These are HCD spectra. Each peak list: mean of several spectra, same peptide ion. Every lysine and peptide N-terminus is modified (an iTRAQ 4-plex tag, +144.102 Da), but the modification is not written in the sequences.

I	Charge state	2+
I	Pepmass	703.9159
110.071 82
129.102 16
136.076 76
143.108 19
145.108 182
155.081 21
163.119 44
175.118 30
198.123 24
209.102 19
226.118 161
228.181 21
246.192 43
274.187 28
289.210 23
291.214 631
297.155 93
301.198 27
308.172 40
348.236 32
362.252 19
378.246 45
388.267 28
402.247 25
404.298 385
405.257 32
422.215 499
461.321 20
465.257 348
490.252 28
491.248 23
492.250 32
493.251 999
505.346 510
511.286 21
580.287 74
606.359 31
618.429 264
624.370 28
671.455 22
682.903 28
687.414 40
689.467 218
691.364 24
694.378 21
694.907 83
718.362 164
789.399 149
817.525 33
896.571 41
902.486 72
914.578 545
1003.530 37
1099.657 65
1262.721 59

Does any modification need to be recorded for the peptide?
The answer is no.

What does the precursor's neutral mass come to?
1405.817 Da, where the mass equals 2 times (m/z − 1.00728).

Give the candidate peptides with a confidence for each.
YGGAPQALTLK (very high, 99%)

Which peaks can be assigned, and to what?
{"Y immonium": 136.076, "intact tag": 145.108, "PQ-CO internal": 198.123, "PQ internal": 226.118, "y1-NH3": 274.187, "y1": 291.214, "APQ internal": 297.155, "b1": 308.172, "y2": 404.298, "b3": 422.215, "a4": 465.257, "b4": 493.251, "y3": 505.346, "PQALT internal": 511.286, "y4": 618.429, "PQALTL internal": 624.370, "y5-H2O": 671.455, "y5": 689.467, "precursor-H2O²⁺": 694.907, "b6": 718.362, "b7": 789.399, "y6": 817.525, "y7-H2O": 896.571, "b8": 902.486, "y7": 914.578, "b9": 1003.530, "y10": 1099.657}

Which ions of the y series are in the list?
y1, y2, y3, y4, y5, y6, y7 and y10.

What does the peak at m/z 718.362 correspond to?
The annotation at m/z 718.362 is b6, which stands for the first 6 residues (YGGAPQ), charge 1+.

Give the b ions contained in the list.
b1, b3, b4, b6, b7, b8 and b9.